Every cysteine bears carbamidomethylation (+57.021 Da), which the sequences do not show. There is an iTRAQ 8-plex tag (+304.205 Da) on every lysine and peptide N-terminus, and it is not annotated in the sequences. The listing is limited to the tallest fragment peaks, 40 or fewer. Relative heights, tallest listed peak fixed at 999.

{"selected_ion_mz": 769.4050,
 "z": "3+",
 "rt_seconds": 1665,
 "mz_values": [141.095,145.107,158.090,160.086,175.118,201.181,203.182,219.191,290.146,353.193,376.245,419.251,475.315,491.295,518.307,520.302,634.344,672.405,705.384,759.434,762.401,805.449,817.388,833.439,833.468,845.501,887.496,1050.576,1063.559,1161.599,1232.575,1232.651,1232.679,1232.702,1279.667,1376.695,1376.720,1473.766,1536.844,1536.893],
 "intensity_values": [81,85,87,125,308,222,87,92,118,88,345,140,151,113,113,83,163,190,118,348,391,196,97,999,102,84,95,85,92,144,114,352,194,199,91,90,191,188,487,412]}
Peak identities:
mz,ion
175.118,y1 +R
672.405,y6
759.434,y7 +S
887.496,y8 +Q
1279.667,y12
1376.720,y13 +P
1473.766,y14 +P
419.251,b1 +N
520.302,b2 +T
634.344,b3 +N
705.384,b4 +A
762.401,b5 +G
833.439,b6 +A
158.090,y1-NH3
805.449,a6
Assignment: NTNAGAPPGTAYQSPLSLSR (confident)
Mods: only the fixed ones
Formula: C92[13C]7H160N29[15N]O33
Calculated monoisotopic mass: 2305.1969 Da
Cleavages seen: 12 of 19
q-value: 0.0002
Protein match: 2-oxoglutarate dehydrogenase complex component E1 (Ogdh, Q60597)
Location: 82-101
Protein's organism: Mus musculus
Neutral mass: 2305.193 Da
Residues the ladder does not order: G9-Y12, P15-S19

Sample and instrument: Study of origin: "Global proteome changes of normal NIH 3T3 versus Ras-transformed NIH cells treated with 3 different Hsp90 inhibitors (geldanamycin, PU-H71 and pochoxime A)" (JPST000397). Derived from Mus musculus. Sample conditions: material: cultured fibroblast cells; time: 24 h treatment; medium: DMEM with 10% fetal bovine serum; mixed in run: normal NIH-3T3 and Ras-transformed NIH-3T3 cells treated with vehicle (DMSO), geldanamycin, PU-H71 or pochoxime A. Proteins were digested with trypsin. Analysis was carried out on TripleTOF 5600.